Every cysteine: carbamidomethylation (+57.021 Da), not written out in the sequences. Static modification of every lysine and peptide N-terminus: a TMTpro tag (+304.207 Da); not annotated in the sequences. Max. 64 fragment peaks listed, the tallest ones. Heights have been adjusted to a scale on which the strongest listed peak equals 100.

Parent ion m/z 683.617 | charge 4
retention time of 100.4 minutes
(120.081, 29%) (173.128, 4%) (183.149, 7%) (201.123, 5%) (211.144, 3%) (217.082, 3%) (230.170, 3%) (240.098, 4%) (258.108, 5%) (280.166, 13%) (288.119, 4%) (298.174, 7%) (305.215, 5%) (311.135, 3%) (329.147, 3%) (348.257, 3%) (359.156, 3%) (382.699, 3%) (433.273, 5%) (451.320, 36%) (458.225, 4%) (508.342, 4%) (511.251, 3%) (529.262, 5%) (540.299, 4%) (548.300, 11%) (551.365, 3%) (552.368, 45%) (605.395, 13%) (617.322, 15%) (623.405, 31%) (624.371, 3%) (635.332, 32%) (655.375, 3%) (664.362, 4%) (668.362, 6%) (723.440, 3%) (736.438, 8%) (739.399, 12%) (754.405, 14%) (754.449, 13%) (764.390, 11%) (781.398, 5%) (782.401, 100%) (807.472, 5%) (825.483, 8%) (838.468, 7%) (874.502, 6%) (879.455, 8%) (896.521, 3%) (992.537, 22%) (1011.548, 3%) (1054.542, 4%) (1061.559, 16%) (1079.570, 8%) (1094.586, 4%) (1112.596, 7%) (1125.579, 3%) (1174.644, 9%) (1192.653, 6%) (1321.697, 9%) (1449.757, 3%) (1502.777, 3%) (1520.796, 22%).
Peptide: QDSFPISLEQAVTDAAMATK
Certainty: 99%
Molecular formula: C107[13C]14H197N25[15N]4O39S; Theoretical neutral mass: 2730.4395 Da; Bond coverage: 19 of 19; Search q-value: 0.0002; From protein: Microtubule-associated protein 2 (Map2, P15146); Position in protein: 496-515; Protein's organism: Rattus norvegicus; Order taken from the database: none
Marked peaks: 120.08 (immonium F); 173.13 (internal-IS-CO); 183.15 (internal-PI-CO); 201.12 (internal-IS); 211.14 (internal-PI); 217.08 (internal-TD); 240.10 (internal-EQ-H2O); 258.11 (internal-EQ); 280.17 (internal-PIS-H2O); 288.12 (internal-TDA); 298.17 (internal-PIS); 305.22 (whole tag); 311.14 (internal-EQA-H2O); 329.15 (internal-EQA); 359.16 (internal-TDAA); 433.27 (b1); 451.32 (y1); 458.23 (internal-SLEQ); 548.30 (b2); 552.37 (y2); 605.40 (y3-H2O); 617.32 (b3-H2O); 623.41 (y3); 635.33 (b3); 668.36 (internal-PISLEQ); 736.44 (y4-H2O); 754.41 (a4); 754.45 (y4); 764.39 (b4-H2O); 782.40 (b4); 807.47 (y5-H2O); 825.48 (y5); 879.46 (b5); 896.52 (y6); 992.54 (b6); 1011.55 (y7); 1061.56 (b7-H2O); 1079.57 (b7); 1094.59 (y8-H2O); 1112.60 (y8); 1174.64 (b8-H2O); 1192.65 (b8); 1321.70 (b9); 1449.76 (b10); 1502.78 (b11-H2O); 1520.80 (b11)

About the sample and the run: The origin of the sample is Rattus norvegicus. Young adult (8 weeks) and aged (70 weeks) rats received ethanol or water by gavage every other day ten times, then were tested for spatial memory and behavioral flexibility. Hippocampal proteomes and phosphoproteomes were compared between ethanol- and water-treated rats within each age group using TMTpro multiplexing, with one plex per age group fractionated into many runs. Sample conditions: material: hippocampus; time: aged (70 weeks old at start); tmt mix: ethanol gavage and water gavage rats; fraction: 4. The digest was prepared with trypsin. MS used: Q Exactive HF.